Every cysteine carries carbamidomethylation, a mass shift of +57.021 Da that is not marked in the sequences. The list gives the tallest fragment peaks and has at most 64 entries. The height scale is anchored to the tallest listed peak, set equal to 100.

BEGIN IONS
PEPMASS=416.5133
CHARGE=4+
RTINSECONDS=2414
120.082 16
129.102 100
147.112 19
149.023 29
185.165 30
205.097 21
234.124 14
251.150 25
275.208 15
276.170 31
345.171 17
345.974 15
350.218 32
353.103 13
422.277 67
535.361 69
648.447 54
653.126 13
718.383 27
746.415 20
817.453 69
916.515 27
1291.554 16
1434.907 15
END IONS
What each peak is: 147.112 = y1 +K | 275.208 = y2 +K | 422.277 = y3 +F | 535.361 = y4 +I | 648.447 = y5 +I | 350.218 = b3 +VLH | 746.415 = b7 | 817.453 = b8 +A | 916.515 = b9 +V | 129.102 = y1-H2O | 185.165 = a2 | 251.150 = int(LH) | 276.170 = int(FK) | 120.082 = F immonium
Suggested sequence: VLHPLEGAVVIIFKK
Assignment confidence: 0.99
Mods: none | Formula: C81H135N19O18 | Precursor mass error: +0.5 ppm | Backbone bonds with an ion: 9 of 14 | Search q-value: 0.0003 | Observed mass: 1662.024 Da | Stretches of unproven order: V1-H3, P4-G7

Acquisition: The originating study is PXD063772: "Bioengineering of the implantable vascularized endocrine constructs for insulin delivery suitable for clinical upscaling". In terms of species, the sample is from Homo sapiens. The digestion used trypsin. The experiment used Q Exactive as its mass spectrometer.